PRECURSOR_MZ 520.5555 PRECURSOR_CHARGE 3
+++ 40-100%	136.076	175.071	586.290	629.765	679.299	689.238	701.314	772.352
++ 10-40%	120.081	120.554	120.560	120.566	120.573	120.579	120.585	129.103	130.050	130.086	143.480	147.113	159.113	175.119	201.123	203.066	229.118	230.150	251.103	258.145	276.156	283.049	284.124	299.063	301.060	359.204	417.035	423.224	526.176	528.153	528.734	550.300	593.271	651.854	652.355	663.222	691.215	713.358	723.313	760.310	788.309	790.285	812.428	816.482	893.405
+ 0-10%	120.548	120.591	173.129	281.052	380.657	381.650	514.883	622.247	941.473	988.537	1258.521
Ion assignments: F immonium at 120.081 | y1-H2O at 129.103 | y1-NH3 at 130.086 | Y immonium at 136.076 | y1 at 147.113 | a2 at 175.071 | b2 at 203.066 | y2-H2O at 258.145 | y2 at 276.156 | b3-H2O at 284.124 | y3 at 423.224 | p-NH3^3 at 514.883 | b5 at 526.176 | y4 at 586.290 | y10^2 at 629.765 | y11^2 at 679.299 | b6 at 689.238 | y5 at 701.314 | a7 at 760.310 | y6 at 772.352 | b7 at 788.309 | y10 at 1258.521
Peptide candidates:
1. DSVSDYVADYFEK + a sodium ion in place of a proton (+21.982 Da) (site open) 90%
Neutral mass: 1558.645 Da

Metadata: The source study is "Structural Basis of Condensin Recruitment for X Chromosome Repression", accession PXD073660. Organism of origin: Caenorhabditis elegans. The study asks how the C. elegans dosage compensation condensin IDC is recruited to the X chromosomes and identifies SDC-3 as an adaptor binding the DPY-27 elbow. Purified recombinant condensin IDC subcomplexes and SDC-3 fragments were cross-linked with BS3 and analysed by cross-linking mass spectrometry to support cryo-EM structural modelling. Sample conditions: treatment: BS3 cross-linking; dose: 0.5 mM BS3; extract: in-gel trypsin digest of cross-linked bands. Protease: trypsin. For these measurements the instrument was Orbitrap Ascend.